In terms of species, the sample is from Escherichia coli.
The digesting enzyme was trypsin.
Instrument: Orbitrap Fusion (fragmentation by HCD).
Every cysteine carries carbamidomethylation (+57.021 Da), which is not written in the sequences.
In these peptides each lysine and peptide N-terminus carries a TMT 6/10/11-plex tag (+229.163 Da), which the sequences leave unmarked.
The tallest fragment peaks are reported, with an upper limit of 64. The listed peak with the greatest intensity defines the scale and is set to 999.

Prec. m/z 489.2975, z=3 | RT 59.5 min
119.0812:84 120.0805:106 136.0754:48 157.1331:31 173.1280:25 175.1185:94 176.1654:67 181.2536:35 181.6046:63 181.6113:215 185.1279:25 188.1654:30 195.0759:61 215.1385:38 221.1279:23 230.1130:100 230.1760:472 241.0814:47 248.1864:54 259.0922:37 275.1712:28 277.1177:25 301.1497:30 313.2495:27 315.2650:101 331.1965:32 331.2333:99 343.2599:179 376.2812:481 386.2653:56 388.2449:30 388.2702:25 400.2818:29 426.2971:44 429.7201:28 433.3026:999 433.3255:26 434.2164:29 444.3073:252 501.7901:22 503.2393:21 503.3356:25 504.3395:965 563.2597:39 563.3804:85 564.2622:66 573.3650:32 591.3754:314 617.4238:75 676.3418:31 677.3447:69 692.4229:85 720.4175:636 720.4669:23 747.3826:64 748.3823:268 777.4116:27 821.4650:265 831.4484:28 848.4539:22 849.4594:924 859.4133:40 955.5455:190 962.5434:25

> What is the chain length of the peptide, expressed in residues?
The peptide is 9 residues long.

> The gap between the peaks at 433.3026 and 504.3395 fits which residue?
For a gap of 71.0369, the match is alanine (A), with residue mass 71.0371.

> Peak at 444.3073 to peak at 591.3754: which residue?
Gap of 147.0681 observed, consistent with residue mass 147.0684 for phenylalanine (F).

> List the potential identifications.
ITFEEIAGK (confidence 99%)

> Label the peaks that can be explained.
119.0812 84 unassigned
120.0805 106 imm(F)
136.0754 48 unassigned
157.1331 31 unassigned
173.1280 25 unassigned
175.1185 94 unassigned
176.1654 67 unassigned
181.2536 35 unassigned
181.6046 63 unassigned
181.6113 215 unassigned
185.1279 25 unassigned
188.1654 30 unassigned
195.0759 61 unassigned
215.1385 38 unassigned
221.1279 23 unassigned
230.1130 100 unassigned
230.1760 472 unassigned
241.0814 47 unassigned
248.1864 54 unassigned
259.0922 37 unassigned
275.1712 28 unassigned
277.1177 25 unassigned
301.1497 30 unassigned
313.2495 27 unassigned
315.2650 101 a1
331.1965 32 unassigned
331.2333 99 unassigned
343.2599 179 b1
376.2812 481 y1
386.2653 56 unassigned
388.2449 30 unassigned
388.2702 25 unassigned
400.2818 29 unassigned
426.2971 44 b2-18
429.7201 28 unassigned
433.3026 999 y2
433.3255 26 unassigned
434.2164 29 unassigned
444.3073 252 b2
501.7901 22 unassigned
503.2393 21 unassigned
503.3356 25 unassigned
504.3395 965 y3
563.2597 39 unassigned
563.3804 85 a3
564.2622 66 unassigned
573.3650 32 b3-18
591.3754 314 b3
617.4238 75 y4
676.3418 31 unassigned
677.3447 69 unassigned
692.4229 85 a4
720.4175 636 b4
720.4669 23 unassigned
747.3826 64 unassigned
748.3823 268 unassigned
777.4116 27 unassigned
821.4650 265 a5
831.4484 28 b5-18
848.4539 22 unassigned
849.4594 924 b5
859.4133 40 unassigned
955.5455 190 unassigned
962.5434 25 b6

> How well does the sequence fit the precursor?
Calculated m/z: 489.2937; error: +7.7 ppm.